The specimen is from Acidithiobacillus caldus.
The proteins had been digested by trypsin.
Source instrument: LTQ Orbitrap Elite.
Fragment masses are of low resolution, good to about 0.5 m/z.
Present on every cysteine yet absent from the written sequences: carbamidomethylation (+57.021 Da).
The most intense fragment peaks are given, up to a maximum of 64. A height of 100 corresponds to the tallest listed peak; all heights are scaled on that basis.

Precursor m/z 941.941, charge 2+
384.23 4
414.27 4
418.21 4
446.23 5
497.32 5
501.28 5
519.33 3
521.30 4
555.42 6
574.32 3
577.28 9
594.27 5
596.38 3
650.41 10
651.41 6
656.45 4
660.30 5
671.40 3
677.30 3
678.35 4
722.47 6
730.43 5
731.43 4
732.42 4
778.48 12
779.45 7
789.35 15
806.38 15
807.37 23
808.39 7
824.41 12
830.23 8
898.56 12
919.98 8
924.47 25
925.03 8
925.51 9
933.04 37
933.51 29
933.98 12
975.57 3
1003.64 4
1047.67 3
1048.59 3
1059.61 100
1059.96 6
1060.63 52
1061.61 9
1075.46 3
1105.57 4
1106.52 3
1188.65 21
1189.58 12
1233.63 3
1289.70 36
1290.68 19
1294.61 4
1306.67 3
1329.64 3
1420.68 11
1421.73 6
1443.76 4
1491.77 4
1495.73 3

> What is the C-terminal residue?
Arginine, i.e. R.

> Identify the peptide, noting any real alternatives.
YGGNAMTEPALQEQFAR
Reliability: almost certain, 99%
Alternatives: none in contention

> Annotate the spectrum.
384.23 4 unknown
414.27 4 unknown
418.21 4 unknown
446.23 5 b(5)-NH3
497.32 5 unknown
501.28 5 unknown
519.33 3 unknown
521.30 4 y(4)
555.42 6 unknown
574.32 3 unknown
577.28 9 b(6)-NH3
594.27 5 b(6)
596.38 3 unknown
650.41 10 y(5)
651.41 6 unknown
656.45 4 unknown
660.30 5 unknown
671.40 3 unknown
677.30 3 b(7)-H2O
678.35 4 b(7)-NH3
722.47 6 unknown
730.43 5 unknown
731.43 4 unknown
732.42 4 unknown
778.48 12 y(6)
779.45 7 y(6) M+1
789.35 15 unknown
806.38 15 b(8)-H2O
807.37 23 b(8)-NH3
808.39 7 b(8)-NH3 M+1
824.41 12 b(8)
830.23 8 unknown
898.56 12 unknown
919.98 8 unknown
924.47 25 unknown
925.03 8 unknown
925.51 9 unknown
933.04 37 parent-H2O++
933.51 29 unknown
933.98 12 unknown
975.57 3 b(10)-NH3
1003.64 4 unknown
1047.67 3 unknown
1048.59 3 unknown
1059.61 100 y(9)
1059.96 6 unknown
1060.63 52 unknown
1061.61 9 unknown
1075.46 3 unknown
1105.57 4 b(11)
1106.52 3 b(11) M+1
1188.65 21 y(10)
1189.58 12 y(10) M+1
1233.63 3 b(12)
1289.70 36 y(11)
1290.68 19 y(11) M+1
1294.61 4 unknown
1306.67 3 unknown
1329.64 3 unknown
1420.68 11 y(12)
1421.73 6 y(12) M+1
1443.76 4 unknown
1491.77 4 y(13)
1495.73 3 unknown